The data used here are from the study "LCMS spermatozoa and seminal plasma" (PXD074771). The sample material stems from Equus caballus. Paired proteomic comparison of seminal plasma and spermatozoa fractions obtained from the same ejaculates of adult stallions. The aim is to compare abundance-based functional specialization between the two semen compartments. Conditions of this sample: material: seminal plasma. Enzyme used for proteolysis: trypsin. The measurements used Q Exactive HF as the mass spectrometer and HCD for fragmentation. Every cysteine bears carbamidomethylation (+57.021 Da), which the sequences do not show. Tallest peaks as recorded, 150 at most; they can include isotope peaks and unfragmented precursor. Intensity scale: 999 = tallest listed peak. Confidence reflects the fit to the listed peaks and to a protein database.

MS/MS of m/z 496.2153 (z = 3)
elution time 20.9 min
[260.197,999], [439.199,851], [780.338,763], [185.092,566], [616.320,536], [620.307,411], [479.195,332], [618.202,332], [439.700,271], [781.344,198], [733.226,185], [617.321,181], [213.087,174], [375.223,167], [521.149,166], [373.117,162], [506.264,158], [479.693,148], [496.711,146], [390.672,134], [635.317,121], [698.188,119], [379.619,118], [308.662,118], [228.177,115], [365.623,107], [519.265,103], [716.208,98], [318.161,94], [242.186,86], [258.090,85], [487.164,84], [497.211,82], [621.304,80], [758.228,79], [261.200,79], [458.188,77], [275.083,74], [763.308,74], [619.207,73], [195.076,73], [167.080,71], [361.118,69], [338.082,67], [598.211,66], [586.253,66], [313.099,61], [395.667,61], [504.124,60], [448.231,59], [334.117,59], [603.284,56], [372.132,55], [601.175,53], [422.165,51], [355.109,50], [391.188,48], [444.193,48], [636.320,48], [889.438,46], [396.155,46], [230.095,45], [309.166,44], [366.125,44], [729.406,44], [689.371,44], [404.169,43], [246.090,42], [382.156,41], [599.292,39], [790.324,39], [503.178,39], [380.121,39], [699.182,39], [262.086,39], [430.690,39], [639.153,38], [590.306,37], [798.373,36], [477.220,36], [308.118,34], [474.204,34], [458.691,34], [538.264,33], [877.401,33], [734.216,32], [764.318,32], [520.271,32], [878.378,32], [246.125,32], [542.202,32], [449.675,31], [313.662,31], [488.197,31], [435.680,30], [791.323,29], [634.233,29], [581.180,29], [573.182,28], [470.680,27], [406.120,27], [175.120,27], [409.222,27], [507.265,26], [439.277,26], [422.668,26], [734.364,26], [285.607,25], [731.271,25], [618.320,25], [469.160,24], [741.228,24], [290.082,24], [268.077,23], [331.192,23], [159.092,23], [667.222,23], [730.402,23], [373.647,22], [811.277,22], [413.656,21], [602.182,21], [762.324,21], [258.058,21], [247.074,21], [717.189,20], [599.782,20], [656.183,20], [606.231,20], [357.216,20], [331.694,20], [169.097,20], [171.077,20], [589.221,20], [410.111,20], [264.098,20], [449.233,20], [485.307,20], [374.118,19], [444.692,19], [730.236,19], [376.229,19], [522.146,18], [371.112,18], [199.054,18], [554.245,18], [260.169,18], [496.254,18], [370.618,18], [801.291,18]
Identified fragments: y1 = 175.120, y3 = 448.231, y4 = 519.265, y5 = 616.320, y5^2 = 308.662, y6 = 729.406, y7 = 889.438, y10^2 = 599.292, b2 = 290.082, b5 = 598.211, b6 = 758.228, b6^2 = 379.619, b5-17 = 581.180, b6-18^2 = 370.618, b6-17^2 = 371.112, a2 = 262.086, a6 = 730.236, imm(W) = 159.092, y5^2 isotope = 309.166, b6^2 isotope = 380.121, y3 isotope = 449.233, y4 isotope = 520.271, y5 isotope = 617.321, y5 2nd isotope = 618.320, y6 isotope = 730.402
First choice: CENGHCIPASWR, 0.90
Calculated monoisotopic mass: 1485.6242 Da | Error: -0.1 ppm | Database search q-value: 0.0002 | Organism: Equus caballus | Order not fixed by the main ion series: C1-E2, N3-H5, S10-W11
Apparently also in the isolation window: DPCNMDLK, charge 2, m/z 496.71; its peaks: b2 = 213.087, y2 = 260.197, b3 = 373.117, y3 = 375.223, b4 = 487.164, y4 = 506.264, b5 = 618.202, y5 = 620.307, b6 = 733.226, y6 = 780.338